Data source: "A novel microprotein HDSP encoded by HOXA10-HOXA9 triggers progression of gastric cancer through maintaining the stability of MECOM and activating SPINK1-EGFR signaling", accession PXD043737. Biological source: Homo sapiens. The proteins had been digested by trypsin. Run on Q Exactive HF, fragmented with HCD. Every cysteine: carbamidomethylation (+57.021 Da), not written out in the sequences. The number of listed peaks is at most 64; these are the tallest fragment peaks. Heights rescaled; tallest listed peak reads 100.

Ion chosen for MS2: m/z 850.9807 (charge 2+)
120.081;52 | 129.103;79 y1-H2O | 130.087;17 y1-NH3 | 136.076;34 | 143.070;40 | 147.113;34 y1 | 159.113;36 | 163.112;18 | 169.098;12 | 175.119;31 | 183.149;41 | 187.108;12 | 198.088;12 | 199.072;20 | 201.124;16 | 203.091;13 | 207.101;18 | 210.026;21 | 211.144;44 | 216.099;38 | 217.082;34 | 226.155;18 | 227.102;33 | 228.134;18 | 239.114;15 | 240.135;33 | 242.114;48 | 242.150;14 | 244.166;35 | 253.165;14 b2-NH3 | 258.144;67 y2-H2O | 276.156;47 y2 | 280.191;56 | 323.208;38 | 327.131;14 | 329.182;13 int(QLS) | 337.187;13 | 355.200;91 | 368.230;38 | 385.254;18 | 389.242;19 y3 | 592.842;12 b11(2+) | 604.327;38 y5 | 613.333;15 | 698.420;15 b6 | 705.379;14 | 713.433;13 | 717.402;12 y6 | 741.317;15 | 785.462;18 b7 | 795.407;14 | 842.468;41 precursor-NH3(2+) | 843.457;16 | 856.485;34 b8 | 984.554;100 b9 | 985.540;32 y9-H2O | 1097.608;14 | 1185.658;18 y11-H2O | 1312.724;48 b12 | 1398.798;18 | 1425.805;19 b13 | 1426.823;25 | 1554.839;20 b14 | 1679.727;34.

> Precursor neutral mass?
1699.947 Da; that is (m/z − 1.00728) times 2.

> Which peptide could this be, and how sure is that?
#1 IRIDSLSAQLSQLQ[Deamidated]K (confidence 99%)

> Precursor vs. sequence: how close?
m/z calculated: 850.9807. Resulting error: 0.0 ppm.

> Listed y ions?
y1, y2, y3, y5 and y6.

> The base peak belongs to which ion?
The signal at m/z 984.554 corresponds to b9, namely the first 9 residues (IRIDSLSAQ), charge 1+.

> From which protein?
Prelamin-A/C (LMNA, P02545), residues 297 to 311.